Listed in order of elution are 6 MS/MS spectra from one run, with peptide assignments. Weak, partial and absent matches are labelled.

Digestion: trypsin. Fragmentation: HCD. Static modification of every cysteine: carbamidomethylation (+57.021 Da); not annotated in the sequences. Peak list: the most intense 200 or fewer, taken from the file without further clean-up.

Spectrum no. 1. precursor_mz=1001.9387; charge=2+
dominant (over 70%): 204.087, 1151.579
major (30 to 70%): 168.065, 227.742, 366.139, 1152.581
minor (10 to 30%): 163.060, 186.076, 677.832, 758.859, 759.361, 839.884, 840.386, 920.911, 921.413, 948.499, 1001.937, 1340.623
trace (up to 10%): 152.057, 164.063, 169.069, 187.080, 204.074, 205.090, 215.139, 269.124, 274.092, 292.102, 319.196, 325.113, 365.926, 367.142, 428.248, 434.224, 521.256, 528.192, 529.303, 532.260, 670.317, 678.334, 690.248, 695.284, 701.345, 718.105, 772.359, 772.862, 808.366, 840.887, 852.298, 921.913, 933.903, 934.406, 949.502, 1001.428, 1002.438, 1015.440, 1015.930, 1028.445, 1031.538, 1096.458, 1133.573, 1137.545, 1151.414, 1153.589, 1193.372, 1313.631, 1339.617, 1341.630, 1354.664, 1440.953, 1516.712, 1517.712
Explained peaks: 319.196 y3, 434.224 y4, 521.256 y5, 215.139 b2, 428.248 b4, 701.345 b7, 168.065 oxonium HexNAc-2H2O, 186.076 oxonium HexNAc-H2O, 204.087 oxonium HexNAc, 366.139 oxonium HexHexNAc, 528.192 oxonium Hex2HexNAc, 677.832 Y2++, 758.859 Y3++, 839.884 Y4++, 920.911 Y5++, 948.499 Y0, 1151.579 Y1, 1354.664 Y2, 1516.712 Y3, 1001.937 precursor++, 169.069 oxonium HexNAc-2H2O 13C, 187.080 oxonium HexNAc-H2O 13C, 205.090 oxonium HexNAc 13C, 367.142 oxonium HexHexNAc 13C, 678.334 Y2++ 13C, 759.361 Y3++ 13C, 840.386 Y4++ 13C, 840.887 Y4++ 13C2, 921.413 Y5++ 13C, 921.913 Y5++ 13C2, 949.502 Y0 13C, 1002.438 precursor++ 13C, 1152.581 Y1 13C, 1153.589 Y1 13C2, 1517.712 Y3 13C
Rank 1: ITNVSDATK carrying about 1054 Da of N-glycan of unsettled composition
Estimated confidence: fairly confident, 90%
Other candidates: none in contention

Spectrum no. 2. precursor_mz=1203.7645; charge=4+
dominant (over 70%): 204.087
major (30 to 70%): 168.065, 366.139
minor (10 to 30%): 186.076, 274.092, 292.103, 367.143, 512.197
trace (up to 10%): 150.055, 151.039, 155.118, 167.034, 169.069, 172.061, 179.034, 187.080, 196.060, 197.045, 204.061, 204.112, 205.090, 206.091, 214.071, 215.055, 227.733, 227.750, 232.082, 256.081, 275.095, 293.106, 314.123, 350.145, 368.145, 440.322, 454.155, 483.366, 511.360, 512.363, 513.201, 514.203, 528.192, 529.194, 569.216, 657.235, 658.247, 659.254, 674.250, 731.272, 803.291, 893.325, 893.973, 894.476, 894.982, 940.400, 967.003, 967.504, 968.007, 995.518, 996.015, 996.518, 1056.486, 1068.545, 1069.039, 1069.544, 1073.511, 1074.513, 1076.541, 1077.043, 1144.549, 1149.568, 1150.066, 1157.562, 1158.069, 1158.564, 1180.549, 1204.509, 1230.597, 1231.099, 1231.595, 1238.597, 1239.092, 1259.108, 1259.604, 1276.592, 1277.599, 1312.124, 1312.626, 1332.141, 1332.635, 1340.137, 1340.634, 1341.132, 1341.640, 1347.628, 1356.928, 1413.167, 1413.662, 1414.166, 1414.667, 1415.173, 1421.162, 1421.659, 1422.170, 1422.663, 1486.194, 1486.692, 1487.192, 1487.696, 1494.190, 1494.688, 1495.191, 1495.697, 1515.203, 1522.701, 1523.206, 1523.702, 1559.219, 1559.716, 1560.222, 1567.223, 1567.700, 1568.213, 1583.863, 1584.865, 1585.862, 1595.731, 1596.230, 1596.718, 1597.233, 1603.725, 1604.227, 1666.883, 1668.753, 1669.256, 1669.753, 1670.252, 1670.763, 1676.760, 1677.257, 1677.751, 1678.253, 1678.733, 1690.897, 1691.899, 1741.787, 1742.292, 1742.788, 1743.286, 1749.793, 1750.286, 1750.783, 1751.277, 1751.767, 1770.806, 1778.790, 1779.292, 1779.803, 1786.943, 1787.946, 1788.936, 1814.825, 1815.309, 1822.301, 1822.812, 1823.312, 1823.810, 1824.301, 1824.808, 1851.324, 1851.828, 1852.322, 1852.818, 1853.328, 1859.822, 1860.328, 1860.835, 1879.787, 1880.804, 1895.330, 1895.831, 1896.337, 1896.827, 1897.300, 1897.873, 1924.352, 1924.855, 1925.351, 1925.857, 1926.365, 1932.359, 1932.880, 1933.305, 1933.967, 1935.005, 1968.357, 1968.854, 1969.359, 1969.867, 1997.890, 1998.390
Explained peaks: no assignments
Rank 1: none found

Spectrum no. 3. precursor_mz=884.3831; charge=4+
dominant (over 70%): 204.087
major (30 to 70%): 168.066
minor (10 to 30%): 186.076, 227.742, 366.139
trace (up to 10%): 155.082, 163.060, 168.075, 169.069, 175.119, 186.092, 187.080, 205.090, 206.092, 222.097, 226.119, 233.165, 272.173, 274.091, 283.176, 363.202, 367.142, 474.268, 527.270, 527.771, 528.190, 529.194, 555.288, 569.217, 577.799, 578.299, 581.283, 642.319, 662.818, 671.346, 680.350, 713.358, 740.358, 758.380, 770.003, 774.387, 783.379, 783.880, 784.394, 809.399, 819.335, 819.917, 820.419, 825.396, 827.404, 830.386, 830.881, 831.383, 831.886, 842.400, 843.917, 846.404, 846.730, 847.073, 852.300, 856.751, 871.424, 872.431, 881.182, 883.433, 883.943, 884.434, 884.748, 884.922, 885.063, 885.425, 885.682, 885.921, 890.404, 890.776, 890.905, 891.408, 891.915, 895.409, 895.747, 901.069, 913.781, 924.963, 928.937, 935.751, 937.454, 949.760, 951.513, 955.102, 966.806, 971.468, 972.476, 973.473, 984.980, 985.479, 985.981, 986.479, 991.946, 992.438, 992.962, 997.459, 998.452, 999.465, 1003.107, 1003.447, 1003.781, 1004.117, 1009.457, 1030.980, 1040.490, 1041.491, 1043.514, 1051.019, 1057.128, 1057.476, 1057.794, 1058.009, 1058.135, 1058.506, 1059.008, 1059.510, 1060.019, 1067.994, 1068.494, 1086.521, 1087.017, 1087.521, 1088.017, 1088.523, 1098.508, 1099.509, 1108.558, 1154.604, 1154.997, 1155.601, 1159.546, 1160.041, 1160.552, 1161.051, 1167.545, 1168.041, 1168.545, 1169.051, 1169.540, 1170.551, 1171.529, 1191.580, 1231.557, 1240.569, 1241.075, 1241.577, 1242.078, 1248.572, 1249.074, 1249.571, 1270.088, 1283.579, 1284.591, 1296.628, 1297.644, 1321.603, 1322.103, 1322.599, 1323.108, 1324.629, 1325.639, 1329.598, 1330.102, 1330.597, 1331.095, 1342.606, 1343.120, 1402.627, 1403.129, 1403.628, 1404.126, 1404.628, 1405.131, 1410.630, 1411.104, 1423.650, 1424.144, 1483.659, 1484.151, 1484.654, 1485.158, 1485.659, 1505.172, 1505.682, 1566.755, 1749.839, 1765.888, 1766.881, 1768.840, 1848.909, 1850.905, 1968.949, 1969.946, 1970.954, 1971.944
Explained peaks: 581.283 y4, 997.459 y8, 1098.508 y9, 1283.579 y11, 783.379 y14++, 1086.521 b11, 774.387 y14-H2O++, 1068.494 b11-H2O, 168.066 oxonium HexNAc-2H2O, 186.076 oxonium HexNAc-H2O, 204.087 oxonium HexNAc, 366.139 oxonium HexHexNAc, 528.190 oxonium Hex2HexNAc, 984.980 Y1++, 1058.009 Y1+Fuc++, 1159.546 Y2+Fuc++, 1167.545 Y3++, 1248.572 Y4++, 1329.598 Y5++, 1765.888 Y0, 1968.949 Y1, 155.082 internal PG, 283.176 internal PGK, 169.069 oxonium HexNAc-2H2O 13C, 187.080 oxonium HexNAc-H2O 13C, 205.090 oxonium HexNAc 13C, 206.092 oxonium HexNAc 13C2, 367.142 oxonium HexHexNAc 13C, 529.194 oxonium Hex2HexNAc 13C, 783.880 y14++ 13C, 985.479 Y1++ 13C, 985.981 Y1++ 13C2, 986.479 Y1++ 13C3, 1058.506 Y1+Fuc++ 13C, 1059.008 Y1+Fuc++ 13C2, 1059.510 Y1+Fuc++ 13C3, 1087.521 b11 13C, 1088.523 b11 13C2, 1099.509 y9 13C, 1160.041 Y2+Fuc++ 13C, 1160.552 Y2+Fuc++ 13C2, 1161.051 Y2+Fuc++ 13C3, 1168.041 Y3++ 13C, 1168.545 Y3++ 13C2, 1169.051 Y3++ 13C3, 1249.074 Y4++ 13C, 1249.571 Y4++ 13C2, 1284.591 y11 13C, 1330.102 Y5++ 13C, 1330.597 Y5++ 13C2, 1331.095 Y5++ 13C3, 1766.881 Y0 13C, 1969.946 Y1 13C, 1970.954 Y1 13C2, 1971.944 Y1 13C3
Rank 1: ISPGKN[+1768.6395]ATGMEVGWYR
Estimated confidence: fairly confident, 90%
Other candidates: none in contention
Mass error: +0.6 ppm; Stretches of unproven order: I1-S2, P3-K5, N6-A7, G9-E11, G13-R16

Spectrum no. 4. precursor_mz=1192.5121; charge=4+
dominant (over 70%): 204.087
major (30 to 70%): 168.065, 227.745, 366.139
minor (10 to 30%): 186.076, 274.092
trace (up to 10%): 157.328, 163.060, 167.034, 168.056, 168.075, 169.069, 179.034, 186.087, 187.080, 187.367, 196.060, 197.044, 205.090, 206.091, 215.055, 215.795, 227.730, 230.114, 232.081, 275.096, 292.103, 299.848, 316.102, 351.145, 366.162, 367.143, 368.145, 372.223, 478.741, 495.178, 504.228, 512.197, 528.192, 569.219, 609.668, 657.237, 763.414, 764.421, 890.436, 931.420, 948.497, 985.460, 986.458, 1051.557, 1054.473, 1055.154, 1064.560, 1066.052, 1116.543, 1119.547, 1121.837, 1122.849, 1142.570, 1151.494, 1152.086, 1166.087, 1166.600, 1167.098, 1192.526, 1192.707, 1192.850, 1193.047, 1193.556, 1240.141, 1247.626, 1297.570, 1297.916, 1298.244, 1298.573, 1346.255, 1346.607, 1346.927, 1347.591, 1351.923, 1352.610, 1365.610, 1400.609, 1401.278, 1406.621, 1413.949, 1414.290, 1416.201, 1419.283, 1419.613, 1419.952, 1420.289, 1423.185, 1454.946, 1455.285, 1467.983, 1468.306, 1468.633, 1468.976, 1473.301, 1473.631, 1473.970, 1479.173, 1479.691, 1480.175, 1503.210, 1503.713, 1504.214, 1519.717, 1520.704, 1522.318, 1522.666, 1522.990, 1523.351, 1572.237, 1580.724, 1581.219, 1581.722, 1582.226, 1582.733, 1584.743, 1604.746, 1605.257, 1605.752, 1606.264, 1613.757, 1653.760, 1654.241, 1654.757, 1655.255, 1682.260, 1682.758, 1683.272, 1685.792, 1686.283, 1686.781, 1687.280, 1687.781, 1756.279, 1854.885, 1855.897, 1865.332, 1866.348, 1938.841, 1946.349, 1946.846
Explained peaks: no assignments
Rank 1: not identified

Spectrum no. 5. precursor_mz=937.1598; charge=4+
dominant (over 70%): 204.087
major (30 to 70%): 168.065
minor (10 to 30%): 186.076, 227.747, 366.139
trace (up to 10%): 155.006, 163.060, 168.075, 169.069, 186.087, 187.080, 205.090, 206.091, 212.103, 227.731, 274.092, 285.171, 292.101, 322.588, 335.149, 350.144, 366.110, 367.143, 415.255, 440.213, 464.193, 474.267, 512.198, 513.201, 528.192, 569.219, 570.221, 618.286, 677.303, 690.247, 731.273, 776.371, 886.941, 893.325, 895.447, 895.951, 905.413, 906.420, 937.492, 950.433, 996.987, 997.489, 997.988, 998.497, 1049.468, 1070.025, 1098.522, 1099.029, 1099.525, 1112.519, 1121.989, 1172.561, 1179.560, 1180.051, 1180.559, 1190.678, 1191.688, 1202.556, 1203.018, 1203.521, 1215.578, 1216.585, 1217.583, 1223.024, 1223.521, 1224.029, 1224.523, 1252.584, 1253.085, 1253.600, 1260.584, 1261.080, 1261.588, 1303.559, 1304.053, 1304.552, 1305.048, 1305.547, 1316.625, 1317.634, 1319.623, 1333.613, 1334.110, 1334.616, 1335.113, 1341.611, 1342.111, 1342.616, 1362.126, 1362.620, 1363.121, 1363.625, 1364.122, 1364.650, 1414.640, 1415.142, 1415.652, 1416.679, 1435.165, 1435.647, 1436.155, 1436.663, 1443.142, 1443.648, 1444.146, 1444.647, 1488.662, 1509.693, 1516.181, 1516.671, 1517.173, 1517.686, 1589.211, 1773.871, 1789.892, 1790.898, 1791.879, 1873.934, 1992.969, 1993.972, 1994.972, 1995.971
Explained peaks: 335.149 y2, 677.303 y5, 776.371 y6, 1215.578 y10, 1316.625 y11, 168.065 oxonium HexNAc-2H2O, 186.076 oxonium HexNAc-H2O, 204.087 oxonium HexNAc, 366.139 oxonium HexHexNAc, 512.198 oxonium HexHexNAcFuc, 528.192 oxonium Hex2HexNAc, 996.987 Y1++, 1260.584 Y4++, 1341.611 Y5++, 1789.892 Y0, 1992.969 Y1, 212.103 internal PN, 440.213 internal PNVE, 169.069 oxonium HexNAc-2H2O 13C, 187.080 oxonium HexNAc-H2O 13C, 205.090 oxonium HexNAc 13C, 206.091 oxonium HexNAc 13C2, 367.143 oxonium HexHexNAc 13C, 513.201 oxonium HexHexNAcFuc 13C, 997.489 Y1++ 13C, 997.988 Y1++ 13C2, 998.497 Y1++ 13C3, 1216.585 y10 13C, 1217.583 y10 13C2, 1261.080 Y4++ 13C, 1261.588 Y4++ 13C2, 1317.634 y11 13C, 1342.111 Y5++ 13C, 1342.616 Y5++ 13C2, 1790.898 Y0 13C, 1993.972 Y1 13C, 1994.972 Y1 13C2, 1995.971 Y1 13C3
Rank 1: FLNVTPNVEVNVECR plus an N-glycan near 1956 Da; its composition is open
Estimated confidence: fairly confident, 90%
Other candidates: none in contention

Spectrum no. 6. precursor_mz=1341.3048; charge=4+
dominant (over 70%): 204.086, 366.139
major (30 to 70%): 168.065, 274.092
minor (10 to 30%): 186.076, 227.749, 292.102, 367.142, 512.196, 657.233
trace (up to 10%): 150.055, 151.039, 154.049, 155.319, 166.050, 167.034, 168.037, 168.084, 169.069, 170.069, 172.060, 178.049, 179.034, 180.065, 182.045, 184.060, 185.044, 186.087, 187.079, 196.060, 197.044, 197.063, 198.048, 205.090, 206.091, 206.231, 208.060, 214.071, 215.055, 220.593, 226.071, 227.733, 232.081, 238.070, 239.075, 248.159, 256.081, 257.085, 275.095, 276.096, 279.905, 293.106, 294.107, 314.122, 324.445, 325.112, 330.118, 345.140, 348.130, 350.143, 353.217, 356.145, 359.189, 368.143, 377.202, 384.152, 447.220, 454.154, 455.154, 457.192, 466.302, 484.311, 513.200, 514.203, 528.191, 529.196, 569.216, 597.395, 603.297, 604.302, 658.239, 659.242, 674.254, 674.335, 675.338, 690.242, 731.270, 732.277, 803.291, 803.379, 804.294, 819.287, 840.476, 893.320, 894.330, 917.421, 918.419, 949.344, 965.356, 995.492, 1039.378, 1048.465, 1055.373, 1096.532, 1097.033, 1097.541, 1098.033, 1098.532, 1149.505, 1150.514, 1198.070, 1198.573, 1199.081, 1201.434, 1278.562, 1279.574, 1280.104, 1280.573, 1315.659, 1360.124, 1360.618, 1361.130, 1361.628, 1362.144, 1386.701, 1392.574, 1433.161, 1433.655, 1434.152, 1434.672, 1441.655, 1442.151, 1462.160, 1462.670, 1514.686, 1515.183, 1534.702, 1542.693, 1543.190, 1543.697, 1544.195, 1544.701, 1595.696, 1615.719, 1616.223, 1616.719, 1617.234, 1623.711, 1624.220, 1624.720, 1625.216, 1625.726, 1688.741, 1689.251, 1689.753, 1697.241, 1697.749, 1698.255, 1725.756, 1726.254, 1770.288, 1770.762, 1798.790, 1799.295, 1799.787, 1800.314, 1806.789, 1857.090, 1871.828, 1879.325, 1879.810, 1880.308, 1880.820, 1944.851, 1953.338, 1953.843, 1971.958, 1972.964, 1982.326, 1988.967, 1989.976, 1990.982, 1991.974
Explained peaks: no assignments
Rank 1: unassigned